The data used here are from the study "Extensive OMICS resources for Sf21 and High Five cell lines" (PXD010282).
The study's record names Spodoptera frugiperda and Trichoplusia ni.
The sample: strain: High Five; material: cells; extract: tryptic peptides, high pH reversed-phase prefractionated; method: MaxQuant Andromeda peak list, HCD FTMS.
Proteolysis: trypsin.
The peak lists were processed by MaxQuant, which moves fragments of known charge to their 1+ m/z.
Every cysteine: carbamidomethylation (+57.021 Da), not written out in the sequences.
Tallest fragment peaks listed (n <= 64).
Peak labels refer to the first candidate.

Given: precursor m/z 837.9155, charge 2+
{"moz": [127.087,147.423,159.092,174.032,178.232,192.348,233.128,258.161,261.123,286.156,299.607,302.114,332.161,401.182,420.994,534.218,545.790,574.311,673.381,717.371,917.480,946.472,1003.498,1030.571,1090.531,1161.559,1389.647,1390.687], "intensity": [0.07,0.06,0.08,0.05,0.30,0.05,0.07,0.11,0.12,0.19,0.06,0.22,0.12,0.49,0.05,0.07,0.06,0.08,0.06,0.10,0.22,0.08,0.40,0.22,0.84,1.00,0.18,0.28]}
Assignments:
m/z 1161.56: y11
m/z 1090.53: y10
m/z 401.18: b3
m/z 1003.50: y9
m/z 302.11: WD internal
m/z 286.16: b2
m/z 258.16: a2
m/z 159.09: imm(W)
m/z 946.47: y8
m/z 574.31: y4
m/z 673.38: y5
Candidate peptides:
- VWDIASGGSEVWNVR (prob. 99%)
Mods: none | Molecular formula: C75H111N21O23 | Calculated monoisotopic mass: 1673.8162 Da | Error: +0.2 ppm